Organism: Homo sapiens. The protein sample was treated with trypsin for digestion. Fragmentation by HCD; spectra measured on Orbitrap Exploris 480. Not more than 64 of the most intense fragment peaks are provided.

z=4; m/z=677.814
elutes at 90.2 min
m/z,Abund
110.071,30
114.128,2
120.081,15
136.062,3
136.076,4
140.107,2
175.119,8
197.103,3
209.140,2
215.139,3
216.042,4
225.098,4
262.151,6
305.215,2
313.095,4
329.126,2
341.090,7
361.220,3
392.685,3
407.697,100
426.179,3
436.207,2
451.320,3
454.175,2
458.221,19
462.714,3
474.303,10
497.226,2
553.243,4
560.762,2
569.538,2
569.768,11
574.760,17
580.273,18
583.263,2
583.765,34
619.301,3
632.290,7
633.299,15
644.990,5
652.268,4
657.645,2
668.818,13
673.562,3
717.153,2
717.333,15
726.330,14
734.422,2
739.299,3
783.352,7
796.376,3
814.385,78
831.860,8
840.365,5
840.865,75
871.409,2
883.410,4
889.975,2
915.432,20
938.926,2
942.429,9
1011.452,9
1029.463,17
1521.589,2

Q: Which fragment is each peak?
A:
175.119	y1
262.151	y2
361.220	y3
474.303	y4
717.333	y5
814.385	y6
407.697	y6++
915.432	y7
458.221	y7++
580.273	b2
942.429	b6
1029.463	b7
583.765	b8++
633.299	b9++
668.818	b10++
726.330	b11++
783.352	b12++
840.865	b13++
796.376	y6-H2O
1011.452	b7-H2O
574.760	b8-H2O++
831.860	b13-H2O++
938.926	b15-H2O++
673.562	parent-NH3++++
197.103	int(SH-CO)
215.139	int(IT)
225.098	int(SH)
313.095	int(PY(+79.97)-CO)
341.090	int(PY(+79.97))
454.175	int(PY(+79.97)L)
553.243	int(PY(+79.97)LV)
110.071	Imm-H
120.081	Imm-F
136.076	Imm-Y
216.042	Imm-Y(ph)
305.215	tag ion

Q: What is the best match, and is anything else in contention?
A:
#1 (+304.21)-C(+57.02)DFGSASHVADNDITPY(+79.97)LVSR	near certain, 99%

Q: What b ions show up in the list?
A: b2, b6, b7, b8, b9, b10, b11, b12 and b13.

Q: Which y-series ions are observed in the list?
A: y1, y2, y3, y4, y5, y6 and y7.